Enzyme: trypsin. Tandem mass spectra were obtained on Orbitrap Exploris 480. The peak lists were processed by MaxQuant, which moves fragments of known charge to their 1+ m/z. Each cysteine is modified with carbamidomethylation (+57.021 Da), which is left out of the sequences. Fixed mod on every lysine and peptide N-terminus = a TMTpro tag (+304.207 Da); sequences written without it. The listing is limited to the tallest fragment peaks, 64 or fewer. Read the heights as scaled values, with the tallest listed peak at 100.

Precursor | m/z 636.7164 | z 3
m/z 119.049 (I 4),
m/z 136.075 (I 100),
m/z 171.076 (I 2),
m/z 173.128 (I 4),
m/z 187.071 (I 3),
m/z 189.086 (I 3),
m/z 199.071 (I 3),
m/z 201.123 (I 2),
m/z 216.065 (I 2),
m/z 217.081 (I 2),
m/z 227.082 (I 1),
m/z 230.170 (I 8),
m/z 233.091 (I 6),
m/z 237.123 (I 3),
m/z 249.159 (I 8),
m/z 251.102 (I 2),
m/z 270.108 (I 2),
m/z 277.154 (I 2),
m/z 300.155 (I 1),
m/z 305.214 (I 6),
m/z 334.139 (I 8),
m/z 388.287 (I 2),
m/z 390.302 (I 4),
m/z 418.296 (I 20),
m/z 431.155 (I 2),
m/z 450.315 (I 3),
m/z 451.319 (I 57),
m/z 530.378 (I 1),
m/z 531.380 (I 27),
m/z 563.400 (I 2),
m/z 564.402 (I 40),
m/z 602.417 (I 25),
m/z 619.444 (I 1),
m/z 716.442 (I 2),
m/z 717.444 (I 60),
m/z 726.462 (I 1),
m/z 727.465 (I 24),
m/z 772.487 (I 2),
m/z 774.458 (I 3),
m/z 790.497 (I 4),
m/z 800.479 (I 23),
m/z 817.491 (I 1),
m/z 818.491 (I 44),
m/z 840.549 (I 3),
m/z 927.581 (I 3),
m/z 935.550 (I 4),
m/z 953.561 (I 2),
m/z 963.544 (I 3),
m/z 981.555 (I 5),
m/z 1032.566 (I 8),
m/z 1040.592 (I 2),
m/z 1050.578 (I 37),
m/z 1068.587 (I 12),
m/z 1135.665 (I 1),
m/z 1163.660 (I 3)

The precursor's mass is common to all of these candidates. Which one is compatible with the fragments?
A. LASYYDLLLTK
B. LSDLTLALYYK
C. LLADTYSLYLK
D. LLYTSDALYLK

C (LLADTYSLYLK). The b and y ions that match come to 2 for A, 2 for B, 12 for C and 7 for D.

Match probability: 0.99
Annotation: [(451.319, "y1"), (564.402, "y2"), (727.465, "y3"), (840.549, "y4"), (927.581, "y5"), (418.296, "b1"), (531.380, "b2"), (602.417, "b3"), (717.444, "b4"), (818.491, "b5"), (981.555, "b6"), (1068.587, "b7"), (800.479, "b5-18"), (963.544, "b6-18"), (1050.578, "b7-18"), (1163.660, "b8-18"), (390.302, "a1"), (790.497, "a5"), (953.561, "a6"), (1040.592, "a7"), (173.128, "int(SL-28)"), (187.071, "int(AD)"), (189.086, "int(DT-28)"), (199.071, "int(DT-18)"), (201.123, "int(SL)"), (217.081, "int(DT)"), (233.091, "int(YS-18)"), (249.159, "int(LY-28)"), (251.102, "int(YS)"), (277.154, "int(LY)"), (300.155, "int(LAD)"), (136.075, "Imm-Y"), (305.214, "whole tag")]